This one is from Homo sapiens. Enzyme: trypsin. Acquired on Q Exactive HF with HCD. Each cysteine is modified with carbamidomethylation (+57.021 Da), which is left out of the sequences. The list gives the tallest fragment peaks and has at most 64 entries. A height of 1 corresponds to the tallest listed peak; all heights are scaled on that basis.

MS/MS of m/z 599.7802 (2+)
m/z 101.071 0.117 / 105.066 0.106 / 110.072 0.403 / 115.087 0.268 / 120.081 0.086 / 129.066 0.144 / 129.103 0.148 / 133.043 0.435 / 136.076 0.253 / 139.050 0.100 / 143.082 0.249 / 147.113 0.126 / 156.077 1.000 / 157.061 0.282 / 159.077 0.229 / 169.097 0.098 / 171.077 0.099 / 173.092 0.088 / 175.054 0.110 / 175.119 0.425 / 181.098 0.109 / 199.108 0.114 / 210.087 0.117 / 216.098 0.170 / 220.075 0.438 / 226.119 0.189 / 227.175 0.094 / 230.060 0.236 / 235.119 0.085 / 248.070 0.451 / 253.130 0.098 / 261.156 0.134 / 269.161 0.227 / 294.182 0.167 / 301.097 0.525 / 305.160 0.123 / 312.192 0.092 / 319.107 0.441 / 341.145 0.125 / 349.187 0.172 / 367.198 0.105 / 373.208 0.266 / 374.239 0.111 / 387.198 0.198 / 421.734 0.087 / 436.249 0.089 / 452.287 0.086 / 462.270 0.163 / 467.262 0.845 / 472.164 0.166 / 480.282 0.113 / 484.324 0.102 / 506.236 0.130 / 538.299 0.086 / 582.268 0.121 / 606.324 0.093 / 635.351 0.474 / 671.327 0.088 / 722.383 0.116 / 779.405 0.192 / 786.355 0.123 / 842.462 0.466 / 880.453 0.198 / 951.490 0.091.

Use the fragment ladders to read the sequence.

A neutral mass of 1197.546 Da follows from the precursor at m/z 599.7802 with charge 2+.

y series from the C-terminal end, starting value H2O + H+ (19.018):
y1 156.077: +137.059 = H
y2 269.161: +113.084 = L/I
y4 467.262: +198.101 = a gap that could be P + T
y5 538.299: +71.037 = A
y6 635.351: +97.052 = P
y7 722.383: +87.032 = S
y8 779.405: +57.022 = G
y9 880.453: +101.048 = T
y10 951.490: +71.037 = A
Mass difference, last y ion to MH+: 247.06 = a gap that could be C(+57.02) + S

Beginning at a proton (1.007), read the b ions from the N-terminus:
b2 248.070: +247.063 = a gap that could be C(+57.02) + S
b3 319.107: +71.037 = A

These steps get as far as {247.063}ATGSPA{198.101}LH, leaving the gaps open. Mass does not tell L from I, so L stands for either.

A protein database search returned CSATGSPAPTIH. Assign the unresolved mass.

247.063 Da is C[Carbamidomethyl]S, whose residues add up to 247.063.
198.101 Da is PT, whose residues add up to 198.100.
The peptide's calculated mass is 1197.545 Da.

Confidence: confident, 99%
Explained peaks: 156.077: y1 | 269.161: y2 | 467.262: y4 | 538.299: y5 | 635.351: y6 | 722.383: y7 | 779.405: y8 | 880.453: y9 | 951.490: y10 | 248.070: b2 | 319.107: b3 | 230.060: b2-H2O | 301.097: b3-H2O | 133.043: a1 | 220.075: a2 | 159.077: int(SA) | 169.097: int(PA) | 173.092: int(AT) | 181.098: int(PT-H2O) | 199.108: int(PT) | 294.182: int(PTI-H2O) | 312.192: int(PTI) | 367.198: int(PAPT) | 480.282: int(PAPTI) | 110.072: Imm-H